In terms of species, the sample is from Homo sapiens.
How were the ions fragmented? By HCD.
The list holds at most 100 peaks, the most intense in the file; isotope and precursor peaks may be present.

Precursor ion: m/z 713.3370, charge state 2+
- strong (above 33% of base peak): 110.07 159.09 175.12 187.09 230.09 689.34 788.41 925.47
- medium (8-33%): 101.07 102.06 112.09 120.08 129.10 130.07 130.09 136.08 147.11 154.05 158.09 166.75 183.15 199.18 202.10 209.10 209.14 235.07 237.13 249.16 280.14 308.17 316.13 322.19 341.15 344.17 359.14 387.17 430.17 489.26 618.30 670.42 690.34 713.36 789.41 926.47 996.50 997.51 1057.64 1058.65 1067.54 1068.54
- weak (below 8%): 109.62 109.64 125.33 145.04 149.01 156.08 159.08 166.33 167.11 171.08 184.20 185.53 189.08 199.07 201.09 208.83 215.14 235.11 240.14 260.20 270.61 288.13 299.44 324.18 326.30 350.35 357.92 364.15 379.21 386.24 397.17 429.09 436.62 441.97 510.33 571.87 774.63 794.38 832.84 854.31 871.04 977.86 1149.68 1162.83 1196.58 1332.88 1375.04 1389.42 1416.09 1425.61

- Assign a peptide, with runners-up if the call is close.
  [Carbamyl]-WEAAHVAEQWR - 0.99

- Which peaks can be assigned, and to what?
  y1 +R at 175.12; y3 +QW at 489.26; y4 +E at 618.30; y5 +A at 689.34; y6 +V at 788.41; y7 +H at 925.47; y8 +A at 996.50; y9 +A at 1067.54; y10 +E at 1196.58; b1 +[Carbamyl]-W at 230.09; b2 +E at 359.14; b3 +A at 430.17; y1-NH3 at 158.09; y2-NH3 at 344.17; a1 at 202.10; int. EA at 201.09; int. AH at 209.10; int. HV-CO at 209.14; int. HV at 237.13; int. AAH at 280.14; int. AHV at 308.17; int. AAHV at 379.21; imm. Q at 101.07; imm. E at 102.06; imm. H at 110.07; imm. R-NH3 at 112.09; imm. W at 159.09; y5 isotope at 690.34; y6 isotope at 789.41; y7 isotope at 926.47; y8 isotope at 997.51; y9 isotope at 1068.54

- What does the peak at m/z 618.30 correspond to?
  That peak, m/z 618.30, is y4: the last 4 residues (EQWR), charge 1+.

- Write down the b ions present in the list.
  b1, b2 and b3.

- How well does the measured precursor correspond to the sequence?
  The calculated m/z is 713.3365, so the error is +0.6 ppm.

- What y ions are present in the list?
  y1, y3, y4, y5, y6, y7, y8, y9 and y10.